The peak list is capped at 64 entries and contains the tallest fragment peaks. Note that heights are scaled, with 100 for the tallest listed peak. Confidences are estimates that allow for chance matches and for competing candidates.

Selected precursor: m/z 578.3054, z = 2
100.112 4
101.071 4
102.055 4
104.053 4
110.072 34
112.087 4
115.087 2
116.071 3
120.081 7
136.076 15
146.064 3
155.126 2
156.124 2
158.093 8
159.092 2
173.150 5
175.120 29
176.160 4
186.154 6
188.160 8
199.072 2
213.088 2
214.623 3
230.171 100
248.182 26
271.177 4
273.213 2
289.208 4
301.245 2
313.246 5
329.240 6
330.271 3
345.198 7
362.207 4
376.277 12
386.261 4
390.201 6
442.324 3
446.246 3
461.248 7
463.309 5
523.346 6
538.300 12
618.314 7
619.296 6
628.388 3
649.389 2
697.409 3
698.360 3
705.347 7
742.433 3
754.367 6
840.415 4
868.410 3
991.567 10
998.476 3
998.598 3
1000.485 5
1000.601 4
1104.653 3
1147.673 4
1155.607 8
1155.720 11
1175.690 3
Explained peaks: y1+ = 175.120, y4+ = 538.300, b1+ = 390.201, b3+ = 618.314, b4+ = 705.347, b5+ = 868.410, y1-NH3+ = 158.093, y2-NH3+ = 271.177, a1+ = 362.207, a5+ = 840.415, p+ = 1155.607, R-NH3 immonium = 112.087, Y immonium = 136.076, intact tag = 230.171
Plausible peptides:
  [+229.1629]-C[+57.0215]LDSYLR	probable
Modifications: a TMT 6/10/11-plex tag on the N-terminus and carbamidomethylation on C1
Monoisotopic mass: 1154.5957 Da
Intensity explained: 44%
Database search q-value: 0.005
Taxon: Homo sapiens

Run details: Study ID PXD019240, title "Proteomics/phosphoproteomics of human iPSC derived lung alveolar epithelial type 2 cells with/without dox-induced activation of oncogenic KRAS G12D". The biological material was derived from Homo sapiens. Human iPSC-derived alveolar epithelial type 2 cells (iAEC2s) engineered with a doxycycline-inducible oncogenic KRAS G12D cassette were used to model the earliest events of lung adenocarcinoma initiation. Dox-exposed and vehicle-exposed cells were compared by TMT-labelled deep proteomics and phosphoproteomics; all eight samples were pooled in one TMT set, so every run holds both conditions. Recorded for this sample: strain: iPSC line with NKX2-1 GFP and SFTPC tdTomato reporters; material: iPSC-derived alveolar epithelial type 2 cells; genotype: doxycycline-inducible KRAS G12D in AAVS1; extract: whole proteome; tmt mix: doxycycline vs vehicle. The proteins underwent trypsin digestion. The experiment used Q Exactive HF-X as its mass spectrometer. Fragments with a clear isotope pattern were recalculated as singly charged ions.